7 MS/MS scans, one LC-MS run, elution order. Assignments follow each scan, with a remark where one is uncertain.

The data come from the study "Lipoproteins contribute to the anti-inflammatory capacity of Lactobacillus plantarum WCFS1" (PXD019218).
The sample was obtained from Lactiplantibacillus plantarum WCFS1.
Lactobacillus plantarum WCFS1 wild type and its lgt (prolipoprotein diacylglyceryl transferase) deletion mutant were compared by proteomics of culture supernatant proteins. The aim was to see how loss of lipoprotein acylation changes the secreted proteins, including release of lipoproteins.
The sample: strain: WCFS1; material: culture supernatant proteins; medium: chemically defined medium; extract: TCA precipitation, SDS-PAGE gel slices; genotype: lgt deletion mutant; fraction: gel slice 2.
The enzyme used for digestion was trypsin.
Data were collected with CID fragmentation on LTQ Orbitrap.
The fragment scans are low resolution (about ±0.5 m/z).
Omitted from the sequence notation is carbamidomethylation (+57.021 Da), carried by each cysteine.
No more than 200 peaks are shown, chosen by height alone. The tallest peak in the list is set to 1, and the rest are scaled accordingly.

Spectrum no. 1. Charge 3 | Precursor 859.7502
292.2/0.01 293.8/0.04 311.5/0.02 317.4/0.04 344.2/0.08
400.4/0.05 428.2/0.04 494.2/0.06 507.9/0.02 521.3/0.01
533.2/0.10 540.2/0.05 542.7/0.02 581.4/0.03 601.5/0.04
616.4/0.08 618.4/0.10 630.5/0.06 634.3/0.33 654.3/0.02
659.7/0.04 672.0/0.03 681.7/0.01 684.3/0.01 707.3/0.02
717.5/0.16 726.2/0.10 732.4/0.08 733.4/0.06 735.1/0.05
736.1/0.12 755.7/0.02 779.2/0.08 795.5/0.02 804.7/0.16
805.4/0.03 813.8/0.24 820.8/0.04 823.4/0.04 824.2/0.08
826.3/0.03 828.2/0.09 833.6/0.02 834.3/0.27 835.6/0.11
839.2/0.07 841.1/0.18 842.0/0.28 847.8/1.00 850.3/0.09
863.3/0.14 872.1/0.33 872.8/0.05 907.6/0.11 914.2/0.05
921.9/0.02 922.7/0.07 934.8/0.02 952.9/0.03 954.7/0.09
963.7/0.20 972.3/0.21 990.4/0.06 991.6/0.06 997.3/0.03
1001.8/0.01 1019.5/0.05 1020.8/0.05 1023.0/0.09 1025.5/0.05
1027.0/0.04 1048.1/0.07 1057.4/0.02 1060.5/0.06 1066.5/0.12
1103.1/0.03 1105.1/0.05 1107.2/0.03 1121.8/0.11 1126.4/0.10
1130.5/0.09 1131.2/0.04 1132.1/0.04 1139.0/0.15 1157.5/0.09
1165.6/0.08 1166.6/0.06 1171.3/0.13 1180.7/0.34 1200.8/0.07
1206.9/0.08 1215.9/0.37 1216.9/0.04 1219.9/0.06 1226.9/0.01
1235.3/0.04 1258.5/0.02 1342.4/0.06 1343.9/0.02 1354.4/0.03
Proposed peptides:
#1 ASAAASQDSHVTTDQSSVTVTSEVAK	0.99
Peak labels: 344.2 a5, 428.2 y4-H2O, 533.2 y5, 618.4 y12^2, 634.3 y6, 717.5 y14-H2O^2, 726.2 y14^2, 736.1 b15^2 or y21^3, 813.8 b17-H2O^2, 834.3 y8, 863.3 b18-H2O^2, 872.1 b18^2, 972.3 b20^2, 1023.0 b21^2, 1025.5 b11, 1066.5 b22^2, 1121.8 b23-H2O^2, 1126.4 b12, 1139.0 y22^2, 1180.7 b24^2, 1215.9 b25^2, 1342.4 b14

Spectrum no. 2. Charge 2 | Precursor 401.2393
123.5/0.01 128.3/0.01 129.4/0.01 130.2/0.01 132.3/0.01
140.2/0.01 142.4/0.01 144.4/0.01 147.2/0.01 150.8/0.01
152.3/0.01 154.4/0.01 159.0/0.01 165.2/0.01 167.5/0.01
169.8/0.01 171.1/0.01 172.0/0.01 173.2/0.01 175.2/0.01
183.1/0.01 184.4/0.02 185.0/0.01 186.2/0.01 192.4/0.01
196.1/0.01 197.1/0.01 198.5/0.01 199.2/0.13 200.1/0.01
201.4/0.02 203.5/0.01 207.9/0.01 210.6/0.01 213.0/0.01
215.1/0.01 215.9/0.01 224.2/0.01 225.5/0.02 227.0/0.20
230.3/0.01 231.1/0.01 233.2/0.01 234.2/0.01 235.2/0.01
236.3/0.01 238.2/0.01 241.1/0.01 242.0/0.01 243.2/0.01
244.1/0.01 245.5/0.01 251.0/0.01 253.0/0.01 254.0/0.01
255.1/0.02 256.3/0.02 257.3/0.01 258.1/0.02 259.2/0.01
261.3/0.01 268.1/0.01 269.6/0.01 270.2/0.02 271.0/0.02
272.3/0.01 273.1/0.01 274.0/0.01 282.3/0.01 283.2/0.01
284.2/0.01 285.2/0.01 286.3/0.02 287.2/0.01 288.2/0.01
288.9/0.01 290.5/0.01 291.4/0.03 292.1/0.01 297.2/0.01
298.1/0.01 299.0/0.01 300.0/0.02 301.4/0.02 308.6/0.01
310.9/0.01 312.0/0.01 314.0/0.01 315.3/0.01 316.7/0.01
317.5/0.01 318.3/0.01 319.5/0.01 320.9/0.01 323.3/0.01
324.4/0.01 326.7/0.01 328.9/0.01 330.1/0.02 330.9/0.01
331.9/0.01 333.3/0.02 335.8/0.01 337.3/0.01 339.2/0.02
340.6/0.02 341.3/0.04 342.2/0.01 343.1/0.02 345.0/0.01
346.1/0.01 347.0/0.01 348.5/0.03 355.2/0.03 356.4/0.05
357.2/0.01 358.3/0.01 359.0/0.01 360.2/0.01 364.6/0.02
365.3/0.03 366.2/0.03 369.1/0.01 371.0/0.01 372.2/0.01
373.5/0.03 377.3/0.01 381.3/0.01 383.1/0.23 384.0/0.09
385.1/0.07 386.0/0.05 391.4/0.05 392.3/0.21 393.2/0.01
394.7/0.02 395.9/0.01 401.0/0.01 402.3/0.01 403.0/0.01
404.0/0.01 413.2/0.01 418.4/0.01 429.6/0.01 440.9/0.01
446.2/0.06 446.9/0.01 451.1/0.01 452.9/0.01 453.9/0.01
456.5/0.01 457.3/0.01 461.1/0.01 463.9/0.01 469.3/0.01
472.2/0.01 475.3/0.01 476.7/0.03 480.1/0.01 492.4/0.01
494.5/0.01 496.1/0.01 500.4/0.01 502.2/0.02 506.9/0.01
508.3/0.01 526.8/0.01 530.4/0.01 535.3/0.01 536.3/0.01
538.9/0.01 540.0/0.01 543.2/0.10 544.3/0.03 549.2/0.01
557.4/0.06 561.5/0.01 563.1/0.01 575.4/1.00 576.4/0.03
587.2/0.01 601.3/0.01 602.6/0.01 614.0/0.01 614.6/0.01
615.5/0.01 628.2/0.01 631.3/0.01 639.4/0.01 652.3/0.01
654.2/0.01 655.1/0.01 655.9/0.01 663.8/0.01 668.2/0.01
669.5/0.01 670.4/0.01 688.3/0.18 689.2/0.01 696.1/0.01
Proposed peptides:
#1 ILELGEK	0.85
Peak labels: 199.2 a2, 227.0 b2, 258.1 y2-H2O, 356.4 b3, 357.2 b3 isotope, 392.3 precursor-H2O^2, 446.2 y4, 557.4 y5-H2O, 575.4 y5, 576.4 y5 isotope, 688.3 y6, 689.2 y6 isotope

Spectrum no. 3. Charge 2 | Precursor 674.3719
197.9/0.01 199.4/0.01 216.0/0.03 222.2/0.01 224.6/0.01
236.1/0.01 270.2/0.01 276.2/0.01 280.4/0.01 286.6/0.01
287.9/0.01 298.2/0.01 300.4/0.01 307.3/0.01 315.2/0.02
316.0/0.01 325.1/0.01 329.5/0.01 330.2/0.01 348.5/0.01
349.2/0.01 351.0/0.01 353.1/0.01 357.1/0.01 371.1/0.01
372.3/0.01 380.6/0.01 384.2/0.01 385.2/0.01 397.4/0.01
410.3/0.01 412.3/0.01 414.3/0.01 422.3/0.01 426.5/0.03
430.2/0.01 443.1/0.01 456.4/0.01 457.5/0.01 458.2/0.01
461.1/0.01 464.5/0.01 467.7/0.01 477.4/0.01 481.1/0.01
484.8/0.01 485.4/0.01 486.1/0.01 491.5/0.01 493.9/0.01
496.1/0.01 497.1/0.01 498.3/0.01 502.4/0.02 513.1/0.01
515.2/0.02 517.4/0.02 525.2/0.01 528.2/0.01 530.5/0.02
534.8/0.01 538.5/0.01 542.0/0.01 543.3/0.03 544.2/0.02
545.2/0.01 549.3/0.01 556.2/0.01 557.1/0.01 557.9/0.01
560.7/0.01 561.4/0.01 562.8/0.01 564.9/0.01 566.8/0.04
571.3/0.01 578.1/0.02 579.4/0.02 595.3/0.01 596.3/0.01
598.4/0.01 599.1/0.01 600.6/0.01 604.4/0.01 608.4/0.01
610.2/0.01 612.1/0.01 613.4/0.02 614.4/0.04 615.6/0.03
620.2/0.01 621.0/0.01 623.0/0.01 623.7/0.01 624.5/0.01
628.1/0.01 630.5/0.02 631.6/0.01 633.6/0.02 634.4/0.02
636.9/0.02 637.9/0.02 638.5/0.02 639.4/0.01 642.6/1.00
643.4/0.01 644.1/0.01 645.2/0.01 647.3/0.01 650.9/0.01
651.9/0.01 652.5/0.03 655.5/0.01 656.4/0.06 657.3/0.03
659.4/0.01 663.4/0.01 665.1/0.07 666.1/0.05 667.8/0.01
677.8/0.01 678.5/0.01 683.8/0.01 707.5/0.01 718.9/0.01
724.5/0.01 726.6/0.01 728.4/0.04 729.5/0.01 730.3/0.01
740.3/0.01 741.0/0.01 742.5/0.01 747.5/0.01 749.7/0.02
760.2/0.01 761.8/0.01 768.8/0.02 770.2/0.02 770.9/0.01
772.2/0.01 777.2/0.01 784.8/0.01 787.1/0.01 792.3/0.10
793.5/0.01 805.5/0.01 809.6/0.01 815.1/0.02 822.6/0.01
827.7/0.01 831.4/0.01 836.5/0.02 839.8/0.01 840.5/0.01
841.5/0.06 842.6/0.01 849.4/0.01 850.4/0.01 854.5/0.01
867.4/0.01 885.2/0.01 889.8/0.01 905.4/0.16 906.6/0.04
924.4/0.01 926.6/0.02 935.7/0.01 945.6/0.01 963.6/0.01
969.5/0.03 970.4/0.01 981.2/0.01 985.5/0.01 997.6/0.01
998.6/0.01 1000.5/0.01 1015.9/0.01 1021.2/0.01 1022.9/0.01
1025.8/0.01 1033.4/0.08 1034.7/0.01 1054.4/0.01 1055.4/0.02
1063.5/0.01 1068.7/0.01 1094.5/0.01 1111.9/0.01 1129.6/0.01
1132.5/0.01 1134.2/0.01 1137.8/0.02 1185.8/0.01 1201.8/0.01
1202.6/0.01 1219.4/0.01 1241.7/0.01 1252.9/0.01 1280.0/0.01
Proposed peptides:
#1 TNVKIDVNLGM(ox)K	0.98
Peak labels: 216.0 b2, 566.8 y10^2, 578.1 y5, 792.3 y7, 793.5 y7 isotope, 905.4 y8, 906.6 y8 isotope, 969.5 a9, 1033.4 y9

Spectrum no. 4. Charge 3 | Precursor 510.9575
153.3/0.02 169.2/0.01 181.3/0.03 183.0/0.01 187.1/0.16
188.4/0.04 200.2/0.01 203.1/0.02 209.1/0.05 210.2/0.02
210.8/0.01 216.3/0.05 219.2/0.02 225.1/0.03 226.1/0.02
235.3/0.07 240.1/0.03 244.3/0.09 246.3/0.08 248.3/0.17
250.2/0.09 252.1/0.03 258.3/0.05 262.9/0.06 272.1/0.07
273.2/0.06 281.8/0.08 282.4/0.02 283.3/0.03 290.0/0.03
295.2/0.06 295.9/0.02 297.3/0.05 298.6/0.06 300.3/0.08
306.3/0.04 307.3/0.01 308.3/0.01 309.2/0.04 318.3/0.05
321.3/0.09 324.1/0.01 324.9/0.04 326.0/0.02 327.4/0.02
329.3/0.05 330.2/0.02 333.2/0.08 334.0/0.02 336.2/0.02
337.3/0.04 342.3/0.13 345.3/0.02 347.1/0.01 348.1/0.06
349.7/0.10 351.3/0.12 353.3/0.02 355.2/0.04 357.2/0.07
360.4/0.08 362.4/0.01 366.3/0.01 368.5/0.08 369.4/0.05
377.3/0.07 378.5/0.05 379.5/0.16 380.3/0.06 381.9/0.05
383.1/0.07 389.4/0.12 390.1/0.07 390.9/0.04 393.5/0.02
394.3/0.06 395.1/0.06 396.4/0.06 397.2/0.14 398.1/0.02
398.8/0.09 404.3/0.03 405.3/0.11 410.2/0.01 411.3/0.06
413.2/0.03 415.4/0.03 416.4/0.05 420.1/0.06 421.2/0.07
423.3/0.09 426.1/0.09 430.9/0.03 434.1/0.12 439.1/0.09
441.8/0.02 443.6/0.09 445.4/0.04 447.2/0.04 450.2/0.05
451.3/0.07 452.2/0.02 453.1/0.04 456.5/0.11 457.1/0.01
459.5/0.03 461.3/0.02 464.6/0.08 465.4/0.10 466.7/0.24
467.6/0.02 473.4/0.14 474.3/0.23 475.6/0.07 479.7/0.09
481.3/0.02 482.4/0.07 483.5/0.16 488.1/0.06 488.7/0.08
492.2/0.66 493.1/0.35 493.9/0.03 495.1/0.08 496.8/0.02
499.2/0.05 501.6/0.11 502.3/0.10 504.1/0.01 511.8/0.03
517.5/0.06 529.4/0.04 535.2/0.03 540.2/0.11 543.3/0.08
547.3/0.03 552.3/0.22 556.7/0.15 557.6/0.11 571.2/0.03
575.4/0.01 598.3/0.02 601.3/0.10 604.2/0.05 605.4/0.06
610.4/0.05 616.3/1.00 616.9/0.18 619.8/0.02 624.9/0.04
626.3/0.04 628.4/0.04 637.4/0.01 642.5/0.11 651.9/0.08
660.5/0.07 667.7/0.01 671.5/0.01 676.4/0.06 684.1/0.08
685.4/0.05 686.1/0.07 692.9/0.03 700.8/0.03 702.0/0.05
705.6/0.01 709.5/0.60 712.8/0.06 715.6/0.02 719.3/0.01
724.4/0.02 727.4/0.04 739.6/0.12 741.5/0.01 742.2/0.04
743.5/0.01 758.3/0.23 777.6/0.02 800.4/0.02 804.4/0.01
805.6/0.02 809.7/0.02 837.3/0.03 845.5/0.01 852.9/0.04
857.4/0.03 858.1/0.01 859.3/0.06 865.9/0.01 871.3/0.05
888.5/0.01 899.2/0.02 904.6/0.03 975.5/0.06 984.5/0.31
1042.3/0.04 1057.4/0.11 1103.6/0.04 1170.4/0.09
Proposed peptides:
#1 LWKEGLKEIGETK	0.95
Peak labels: 248.3 y2, 300.3 b2, 434.1 y4, 540.2 b4-NH3 or b9-H2O^2, 547.3 y5, 552.3 y10^2, 616.3 y11^2, 642.5 b11^2, 676.4 y6, 684.1 b12-H2O^2, 709.5 y12^2, 727.4 b6, 984.5 b8, 1103.6 y10

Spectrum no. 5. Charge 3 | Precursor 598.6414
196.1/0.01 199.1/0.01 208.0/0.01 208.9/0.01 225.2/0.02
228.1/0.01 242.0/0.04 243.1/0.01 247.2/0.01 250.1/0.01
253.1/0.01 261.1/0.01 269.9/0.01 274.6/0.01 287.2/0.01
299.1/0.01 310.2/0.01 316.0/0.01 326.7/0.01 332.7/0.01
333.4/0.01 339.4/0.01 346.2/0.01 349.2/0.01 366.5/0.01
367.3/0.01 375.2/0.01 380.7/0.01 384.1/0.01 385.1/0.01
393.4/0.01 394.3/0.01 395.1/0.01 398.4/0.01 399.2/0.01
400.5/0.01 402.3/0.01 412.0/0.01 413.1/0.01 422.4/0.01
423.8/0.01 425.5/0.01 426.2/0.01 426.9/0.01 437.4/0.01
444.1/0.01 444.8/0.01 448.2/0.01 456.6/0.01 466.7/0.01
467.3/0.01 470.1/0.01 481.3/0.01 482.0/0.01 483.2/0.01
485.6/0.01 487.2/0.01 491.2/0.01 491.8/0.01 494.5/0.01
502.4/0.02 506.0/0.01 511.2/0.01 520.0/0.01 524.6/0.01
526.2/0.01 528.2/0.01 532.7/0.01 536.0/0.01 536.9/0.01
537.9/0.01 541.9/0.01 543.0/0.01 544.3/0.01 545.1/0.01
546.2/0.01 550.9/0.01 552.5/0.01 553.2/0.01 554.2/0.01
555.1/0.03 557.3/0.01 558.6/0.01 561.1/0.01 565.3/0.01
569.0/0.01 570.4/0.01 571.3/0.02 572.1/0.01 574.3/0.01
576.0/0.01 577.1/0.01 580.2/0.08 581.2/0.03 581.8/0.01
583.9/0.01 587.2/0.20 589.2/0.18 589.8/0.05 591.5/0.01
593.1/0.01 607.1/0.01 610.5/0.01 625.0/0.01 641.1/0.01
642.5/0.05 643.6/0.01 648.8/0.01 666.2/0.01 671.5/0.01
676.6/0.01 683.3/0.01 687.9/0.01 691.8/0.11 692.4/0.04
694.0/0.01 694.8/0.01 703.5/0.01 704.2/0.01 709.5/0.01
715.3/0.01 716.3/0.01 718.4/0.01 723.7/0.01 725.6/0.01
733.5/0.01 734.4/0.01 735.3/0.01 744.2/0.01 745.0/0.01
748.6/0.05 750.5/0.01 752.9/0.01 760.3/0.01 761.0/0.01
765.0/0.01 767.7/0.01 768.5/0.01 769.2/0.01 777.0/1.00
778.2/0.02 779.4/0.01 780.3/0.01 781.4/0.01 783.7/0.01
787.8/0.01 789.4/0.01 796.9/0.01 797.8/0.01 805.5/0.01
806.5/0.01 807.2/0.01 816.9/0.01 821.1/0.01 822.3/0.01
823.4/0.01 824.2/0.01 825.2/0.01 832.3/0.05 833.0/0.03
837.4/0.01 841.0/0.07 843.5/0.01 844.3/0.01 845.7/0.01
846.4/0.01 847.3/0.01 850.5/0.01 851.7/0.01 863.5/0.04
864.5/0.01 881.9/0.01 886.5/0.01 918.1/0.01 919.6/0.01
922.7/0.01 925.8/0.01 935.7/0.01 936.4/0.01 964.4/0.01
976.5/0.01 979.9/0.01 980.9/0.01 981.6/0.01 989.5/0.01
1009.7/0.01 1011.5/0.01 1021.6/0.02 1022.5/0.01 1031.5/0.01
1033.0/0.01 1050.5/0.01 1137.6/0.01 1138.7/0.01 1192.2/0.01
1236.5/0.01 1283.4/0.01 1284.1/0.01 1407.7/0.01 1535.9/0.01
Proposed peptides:
#1 LKEMEETTVSRSIDR	0.90
Peak labels: 242.0 b2, 777.0 y13^2, 841.0 y14^2

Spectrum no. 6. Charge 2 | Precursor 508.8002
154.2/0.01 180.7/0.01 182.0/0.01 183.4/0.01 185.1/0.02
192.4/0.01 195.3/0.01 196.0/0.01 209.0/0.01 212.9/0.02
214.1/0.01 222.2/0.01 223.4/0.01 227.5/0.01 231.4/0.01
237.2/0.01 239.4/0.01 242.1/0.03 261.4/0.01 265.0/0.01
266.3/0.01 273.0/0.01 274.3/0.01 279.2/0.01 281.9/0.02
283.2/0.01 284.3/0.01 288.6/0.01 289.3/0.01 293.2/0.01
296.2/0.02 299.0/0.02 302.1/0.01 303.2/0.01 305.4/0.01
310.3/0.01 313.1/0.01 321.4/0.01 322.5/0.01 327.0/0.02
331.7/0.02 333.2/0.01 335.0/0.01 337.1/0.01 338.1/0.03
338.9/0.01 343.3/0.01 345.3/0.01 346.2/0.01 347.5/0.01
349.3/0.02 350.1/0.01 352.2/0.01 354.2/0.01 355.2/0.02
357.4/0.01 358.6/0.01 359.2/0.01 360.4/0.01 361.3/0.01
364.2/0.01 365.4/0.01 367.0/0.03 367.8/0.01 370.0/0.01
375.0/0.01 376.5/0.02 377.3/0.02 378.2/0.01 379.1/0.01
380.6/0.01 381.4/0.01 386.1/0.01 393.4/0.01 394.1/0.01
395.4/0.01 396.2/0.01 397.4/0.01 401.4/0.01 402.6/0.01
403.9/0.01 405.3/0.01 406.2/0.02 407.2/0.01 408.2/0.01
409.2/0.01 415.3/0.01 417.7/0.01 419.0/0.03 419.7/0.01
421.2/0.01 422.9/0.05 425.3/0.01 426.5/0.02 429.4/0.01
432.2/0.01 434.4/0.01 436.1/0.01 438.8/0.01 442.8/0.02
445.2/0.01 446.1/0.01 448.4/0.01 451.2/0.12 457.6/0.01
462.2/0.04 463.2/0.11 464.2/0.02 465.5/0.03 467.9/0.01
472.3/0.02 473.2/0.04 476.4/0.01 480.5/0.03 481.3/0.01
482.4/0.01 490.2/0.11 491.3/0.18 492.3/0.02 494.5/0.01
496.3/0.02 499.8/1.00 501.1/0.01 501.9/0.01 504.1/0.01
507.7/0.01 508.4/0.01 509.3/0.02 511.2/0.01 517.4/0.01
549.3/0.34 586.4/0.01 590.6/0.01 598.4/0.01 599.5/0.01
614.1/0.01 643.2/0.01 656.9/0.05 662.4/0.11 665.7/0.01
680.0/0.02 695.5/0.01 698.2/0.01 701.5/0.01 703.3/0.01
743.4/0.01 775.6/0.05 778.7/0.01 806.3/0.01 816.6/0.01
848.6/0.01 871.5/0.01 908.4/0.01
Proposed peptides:
#1 QLIIPNYR	0.40
Peak labels: 242.1 b2, 451.2 b4-NH3, 499.8 precursor-H2O^2, 549.3 y4, 662.4 y5, 775.6 y6

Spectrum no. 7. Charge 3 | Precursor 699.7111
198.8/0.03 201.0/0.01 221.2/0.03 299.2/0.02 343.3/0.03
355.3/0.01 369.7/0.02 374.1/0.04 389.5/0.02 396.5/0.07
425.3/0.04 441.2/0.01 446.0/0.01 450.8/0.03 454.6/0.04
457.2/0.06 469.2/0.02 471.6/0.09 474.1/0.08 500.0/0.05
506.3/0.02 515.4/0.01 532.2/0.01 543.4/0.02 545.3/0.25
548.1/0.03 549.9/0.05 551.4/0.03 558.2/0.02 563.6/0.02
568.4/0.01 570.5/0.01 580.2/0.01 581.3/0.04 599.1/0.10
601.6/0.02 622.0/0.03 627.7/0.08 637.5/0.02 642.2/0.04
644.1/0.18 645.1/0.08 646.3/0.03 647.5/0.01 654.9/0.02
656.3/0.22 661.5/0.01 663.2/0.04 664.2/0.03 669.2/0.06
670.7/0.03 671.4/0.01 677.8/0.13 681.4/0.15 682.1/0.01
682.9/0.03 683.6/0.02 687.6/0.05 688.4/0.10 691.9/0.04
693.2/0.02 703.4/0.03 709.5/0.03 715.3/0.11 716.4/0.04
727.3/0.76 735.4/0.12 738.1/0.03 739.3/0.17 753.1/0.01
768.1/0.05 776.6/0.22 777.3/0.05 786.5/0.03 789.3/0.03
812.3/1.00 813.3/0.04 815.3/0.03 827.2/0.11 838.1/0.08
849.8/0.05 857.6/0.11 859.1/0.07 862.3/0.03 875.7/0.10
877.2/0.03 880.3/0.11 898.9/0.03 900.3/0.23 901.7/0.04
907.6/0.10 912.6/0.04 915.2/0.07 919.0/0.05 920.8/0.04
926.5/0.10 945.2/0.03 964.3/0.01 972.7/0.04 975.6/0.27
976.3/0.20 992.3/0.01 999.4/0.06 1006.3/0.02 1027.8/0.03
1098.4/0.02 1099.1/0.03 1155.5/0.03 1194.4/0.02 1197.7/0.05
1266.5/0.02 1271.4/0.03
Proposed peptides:
#1 VALVEDERDAVNAAVAEVVK	0.99
Peak labels: 474.1 y4, 545.3 y5, 599.1 b11^2 or a6, 644.1 y6, 645.1 y6 isotope, 656.3 b12^2, 691.9 b13^2, 715.3 y7, 716.4 y7 isotope, 727.3 b14^2, 776.6 b15^2, 812.3 b16^2, 857.6 y16^2, 900.3 y9, 907.6 y17^2, 926.5 b18^2, 975.6 b19^2, 1098.4 b10